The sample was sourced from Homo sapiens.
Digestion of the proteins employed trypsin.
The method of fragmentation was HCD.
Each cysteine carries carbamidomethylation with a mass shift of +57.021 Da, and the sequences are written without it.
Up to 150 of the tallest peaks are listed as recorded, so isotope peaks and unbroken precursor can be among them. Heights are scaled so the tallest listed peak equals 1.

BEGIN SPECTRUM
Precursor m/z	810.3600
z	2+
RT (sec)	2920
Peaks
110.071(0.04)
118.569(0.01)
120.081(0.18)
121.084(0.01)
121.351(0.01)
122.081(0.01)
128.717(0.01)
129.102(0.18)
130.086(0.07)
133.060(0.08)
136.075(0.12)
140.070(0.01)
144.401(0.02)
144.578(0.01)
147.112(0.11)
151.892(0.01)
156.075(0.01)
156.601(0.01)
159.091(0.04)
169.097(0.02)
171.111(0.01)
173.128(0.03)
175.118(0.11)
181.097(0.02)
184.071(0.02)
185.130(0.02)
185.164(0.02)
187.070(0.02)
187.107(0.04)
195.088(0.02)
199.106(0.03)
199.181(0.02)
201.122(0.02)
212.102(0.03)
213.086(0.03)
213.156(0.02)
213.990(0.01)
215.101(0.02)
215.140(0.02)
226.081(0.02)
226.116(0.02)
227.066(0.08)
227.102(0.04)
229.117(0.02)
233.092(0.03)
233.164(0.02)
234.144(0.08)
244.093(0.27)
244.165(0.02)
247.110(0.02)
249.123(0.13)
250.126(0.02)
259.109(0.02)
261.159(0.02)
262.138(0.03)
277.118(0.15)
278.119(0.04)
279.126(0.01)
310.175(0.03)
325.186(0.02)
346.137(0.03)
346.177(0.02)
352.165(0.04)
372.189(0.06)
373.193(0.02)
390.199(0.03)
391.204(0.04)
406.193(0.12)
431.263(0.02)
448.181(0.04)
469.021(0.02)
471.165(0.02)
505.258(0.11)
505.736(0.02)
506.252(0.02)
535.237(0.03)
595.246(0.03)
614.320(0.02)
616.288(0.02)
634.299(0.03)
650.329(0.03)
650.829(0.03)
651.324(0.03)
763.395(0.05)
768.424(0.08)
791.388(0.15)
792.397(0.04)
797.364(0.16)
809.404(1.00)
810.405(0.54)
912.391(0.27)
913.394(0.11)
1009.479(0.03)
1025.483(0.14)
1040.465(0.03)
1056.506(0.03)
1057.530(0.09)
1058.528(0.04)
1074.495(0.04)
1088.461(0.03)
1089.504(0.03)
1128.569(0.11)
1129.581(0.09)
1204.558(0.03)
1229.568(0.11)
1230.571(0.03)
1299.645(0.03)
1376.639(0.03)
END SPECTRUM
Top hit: DQFGFIN(deam)YEVGDSK (0.90)
Modifications: deamidation on N7
Error: -6.0 ppm
Intensity explained: 36%
Cleavages seen: 11 of 13
Protein match: Cold shock domain-containing protein E1 (CSDE1, O75534)
Location: 683-696
Species: Homo sapiens
Order taken from the database: D1-Q2, G11-D12
Explained peaks:
147.112	y1+
234.144	y2+
406.193	y4+
505.258	y5+
634.299	y6+
797.364	y7+
912.391	y8+
1025.483	y9+
1229.568	y11+
1376.639	y12+
244.093	b2+
448.181	b4+
595.246	b5+
129.102	y1-H2O+
130.086	y1-NH3+
616.288	y6-H2O+
226.081	b2-H2O+
227.066	b2-NH3+
201.122	IN(deam)-CO internal
229.117	IN(deam) internal
233.164	FI-CO internal
261.159	FI internal
352.165	FGF internal
120.081	immonium F
136.075	immonium Y
121.084	immonium F M+1
913.394	y8+ M+1
1230.571	y11+ M+1